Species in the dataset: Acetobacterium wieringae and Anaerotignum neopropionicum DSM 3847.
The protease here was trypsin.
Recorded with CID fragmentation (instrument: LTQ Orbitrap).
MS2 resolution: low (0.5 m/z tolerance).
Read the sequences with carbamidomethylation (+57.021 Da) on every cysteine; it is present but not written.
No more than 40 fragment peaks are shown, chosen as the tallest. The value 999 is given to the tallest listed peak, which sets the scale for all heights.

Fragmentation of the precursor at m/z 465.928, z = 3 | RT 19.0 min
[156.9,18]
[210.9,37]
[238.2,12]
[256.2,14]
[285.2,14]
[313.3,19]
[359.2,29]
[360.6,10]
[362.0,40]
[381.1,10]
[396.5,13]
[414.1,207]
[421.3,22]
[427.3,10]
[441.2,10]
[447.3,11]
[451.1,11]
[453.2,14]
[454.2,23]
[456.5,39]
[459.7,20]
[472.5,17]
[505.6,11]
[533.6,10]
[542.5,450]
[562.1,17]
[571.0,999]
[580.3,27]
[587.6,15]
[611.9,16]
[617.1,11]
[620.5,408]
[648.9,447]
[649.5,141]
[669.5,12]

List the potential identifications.
VGVGPNREDLAIR [very strong]

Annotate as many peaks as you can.
571.0 y10++, 542.5 y9++, 648.9 y12++, 620.5 y11++, 414.1 y11+++, 362.0 y9+++, 359.2 y3

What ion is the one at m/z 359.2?
m/z 359.2 is y3: the last 3 residues (AIR), charge 1+.

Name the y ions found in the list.
y3, y9, y10, y11 and y12.

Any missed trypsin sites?
1, located after R7.

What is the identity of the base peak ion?
At m/z 571.0: y10++, corresponding to the last 10 residues (GPNREDLAIR), charge 2+.